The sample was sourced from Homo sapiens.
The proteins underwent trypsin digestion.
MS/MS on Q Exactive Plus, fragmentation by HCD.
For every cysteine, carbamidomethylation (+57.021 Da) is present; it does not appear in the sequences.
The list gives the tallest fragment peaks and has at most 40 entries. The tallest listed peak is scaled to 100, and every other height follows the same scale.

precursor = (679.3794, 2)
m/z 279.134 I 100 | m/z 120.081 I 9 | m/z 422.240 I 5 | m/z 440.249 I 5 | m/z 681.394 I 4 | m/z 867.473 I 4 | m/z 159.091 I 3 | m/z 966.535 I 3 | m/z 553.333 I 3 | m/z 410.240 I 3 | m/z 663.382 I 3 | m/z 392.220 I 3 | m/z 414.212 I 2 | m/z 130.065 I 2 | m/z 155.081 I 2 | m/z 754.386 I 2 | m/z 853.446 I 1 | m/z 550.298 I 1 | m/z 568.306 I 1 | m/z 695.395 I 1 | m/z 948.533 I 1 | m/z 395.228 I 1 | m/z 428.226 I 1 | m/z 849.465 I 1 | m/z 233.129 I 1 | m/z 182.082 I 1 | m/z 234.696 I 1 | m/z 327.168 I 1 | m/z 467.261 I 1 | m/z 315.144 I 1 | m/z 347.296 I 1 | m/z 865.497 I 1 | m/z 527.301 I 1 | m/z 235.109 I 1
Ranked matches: {"LTGPALQWVIPY": "very strong, 99%"}
Molecular formula: C67H100N14O16 | Precursor mass error: +0.1 ppm | Matched intensity: 85% | Bond coverage: 7 of 11 | Order not fixed by the main ion series: L1-A5
Peak identities: int. GP (155.081), imm(W) (159.091), y1 (182.082), y2 (279.134), int. QW (315.144), int. TGPA (327.168), y3 (392.220), int. PALQ (410.240), int. QWV (414.212), b5-H2O (422.240), int. LQW (428.226), b5 (440.249), int. LQWV (527.301), b6 (553.333), b7-H2O (663.382), b7 (681.394), b8-H2O (849.465), b8 (867.473), b9-H2O (948.533), b9 (966.535)